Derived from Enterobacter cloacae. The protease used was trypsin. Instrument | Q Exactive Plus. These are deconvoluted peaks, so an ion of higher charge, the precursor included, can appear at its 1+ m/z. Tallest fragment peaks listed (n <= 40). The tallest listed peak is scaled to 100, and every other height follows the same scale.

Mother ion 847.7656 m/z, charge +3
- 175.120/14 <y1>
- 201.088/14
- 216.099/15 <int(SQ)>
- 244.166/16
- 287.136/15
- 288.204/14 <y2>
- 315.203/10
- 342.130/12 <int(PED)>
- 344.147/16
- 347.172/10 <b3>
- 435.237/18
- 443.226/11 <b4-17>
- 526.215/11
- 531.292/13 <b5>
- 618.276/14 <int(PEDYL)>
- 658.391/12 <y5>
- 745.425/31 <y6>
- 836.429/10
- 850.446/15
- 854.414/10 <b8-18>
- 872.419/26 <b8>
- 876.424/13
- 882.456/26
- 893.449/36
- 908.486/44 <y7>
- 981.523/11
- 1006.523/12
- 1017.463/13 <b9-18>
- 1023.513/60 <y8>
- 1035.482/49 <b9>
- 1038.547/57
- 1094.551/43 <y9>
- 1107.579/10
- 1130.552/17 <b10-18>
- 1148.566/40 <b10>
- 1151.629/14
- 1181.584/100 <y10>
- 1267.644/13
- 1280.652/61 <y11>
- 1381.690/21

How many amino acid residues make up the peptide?
Number of residues: 22.

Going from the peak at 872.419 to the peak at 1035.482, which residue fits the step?
The interval measures 163.063 and matches tyrosine (Y), residue mass 163.063.

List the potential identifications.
{"QAFIAPEDYLIVSADYSQIELR": "99%"}